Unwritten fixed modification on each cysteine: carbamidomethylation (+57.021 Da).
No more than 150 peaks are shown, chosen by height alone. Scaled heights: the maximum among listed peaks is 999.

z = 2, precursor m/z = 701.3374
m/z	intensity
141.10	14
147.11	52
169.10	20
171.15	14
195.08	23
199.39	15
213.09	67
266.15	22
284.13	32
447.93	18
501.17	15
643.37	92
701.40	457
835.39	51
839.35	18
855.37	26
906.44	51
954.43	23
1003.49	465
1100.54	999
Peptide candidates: {"ETAPPANENMTVK": "90%"}
Mods: none; Calculated monoisotopic mass: 1400.6606 Da; Precursor mass error: -0.2 ppm; Share of listed intensity explained: 72%; Organism: Trichoplusia ni; Residues whose order the peaks leave open: E1-A3, N7-V12
Assigned peaks: 147.11: y1, 835.39: y7, 906.44: y8, 1003.49: y9, 1100.54: y10, 213.09: b2-H2O, 284.13: b3-H2O, 141.10: int AP-CO, 169.10: int AP, 266.15: int APP

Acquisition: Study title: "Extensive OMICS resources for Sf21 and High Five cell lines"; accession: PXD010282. The study's record names Spodoptera frugiperda and Trichoplusia ni. Recorded for this sample: strain: High Five; material: cells; extract: tryptic peptides, high pH reversed-phase prefractionated; method: MaxQuant Andromeda peak list, HCD FTMS. The enzyme used for digestion was trypsin. These are deconvoluted peaks, so an ion of higher charge, the precursor included, can appear at its 1+ m/z.